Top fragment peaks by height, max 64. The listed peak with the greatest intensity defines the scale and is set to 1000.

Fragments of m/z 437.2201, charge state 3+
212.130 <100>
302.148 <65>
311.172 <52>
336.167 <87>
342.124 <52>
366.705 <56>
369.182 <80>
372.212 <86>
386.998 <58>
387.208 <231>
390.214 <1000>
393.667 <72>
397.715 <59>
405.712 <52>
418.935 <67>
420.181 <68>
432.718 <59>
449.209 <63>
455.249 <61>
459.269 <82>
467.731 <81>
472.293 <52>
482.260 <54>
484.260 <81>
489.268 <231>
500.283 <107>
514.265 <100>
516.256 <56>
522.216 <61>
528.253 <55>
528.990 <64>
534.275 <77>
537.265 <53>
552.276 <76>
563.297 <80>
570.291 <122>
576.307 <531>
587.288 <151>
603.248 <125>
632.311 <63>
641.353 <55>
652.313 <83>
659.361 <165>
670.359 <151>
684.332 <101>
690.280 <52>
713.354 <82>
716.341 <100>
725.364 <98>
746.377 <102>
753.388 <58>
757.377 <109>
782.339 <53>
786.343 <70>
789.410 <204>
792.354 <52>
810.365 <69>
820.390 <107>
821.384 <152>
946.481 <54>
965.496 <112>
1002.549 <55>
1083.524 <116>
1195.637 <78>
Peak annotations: y4 390.214 | y6 576.307 | y8 810.365 | b5 500.283 | b8 821.384 | y3-NH3 302.148 | y8-CH4SO 746.377 | y8-H2O 792.354 | b4-H2O 369.182 | b6-NH3 570.291 | b7-H2O 716.341
Rank 1: GNKSISM[+15.9949]SVAGSR (high)
Calculated mass: 1308.6456 Da | Precursor mass error: -5.4 ppm | Intensity explained: 34% | Protein: Keratin, type II cytoskeletal 4 (KRT4, P19013) | Taxon: Homo sapiens | Precursor neutral mass: 1308.638 Da | Residues whose order the peaks leave open: G1-I5, S6-M7, A10-R13

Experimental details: The biological material was derived from Homo sapiens. Proteins were digested with trypsin. Data were collected on timsTOF Pro 2.